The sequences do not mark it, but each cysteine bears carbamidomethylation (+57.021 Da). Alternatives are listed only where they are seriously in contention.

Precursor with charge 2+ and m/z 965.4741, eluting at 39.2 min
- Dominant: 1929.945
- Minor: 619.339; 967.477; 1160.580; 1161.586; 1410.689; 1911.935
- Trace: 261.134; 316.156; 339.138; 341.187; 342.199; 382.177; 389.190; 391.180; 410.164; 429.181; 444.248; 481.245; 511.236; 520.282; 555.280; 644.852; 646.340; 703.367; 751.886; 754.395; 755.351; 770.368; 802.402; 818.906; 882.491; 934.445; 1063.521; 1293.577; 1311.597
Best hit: (-17.03)-QNTTVDKPEDAIVIEM(+15.99)K (prob. 55%) or (-17.03)-QNTTVDKP(+15.99)EDAIVIEMK (prob. 35%)
Source protein: Proliferating cellular nuclear antigen 1 (PCNA, Q9M7Q7); Position in protein: 184-200; Protein's organism: Arabidopsis thaliana
Fragment annotation under the best match: 1063.521 = y9 | 1160.580 = y10 | 644.852 = y11++ | 751.886 = y13++ | 802.402 = y14++ | 770.368 = b7 | 754.395 = b14++ | 818.906 = b15++ | 410.164 = b4-H2O | 1929.945 = parent | 1161.586 = y10 iso1

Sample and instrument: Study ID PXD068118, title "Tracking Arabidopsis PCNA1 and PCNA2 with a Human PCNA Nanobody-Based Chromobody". The sample analysed here came from Arabidopsis thaliana. Sample conditions: material: flower buds; genotype: pPCNA1-PCNA1-TagRFP expressing; treatment: pull-down with RFP-Trap; extract: formaldehyde cross-linked RFP-Trap immunoprecipitate. For digestion, trypsin was used. Instrument used: timsTOF Pro 2.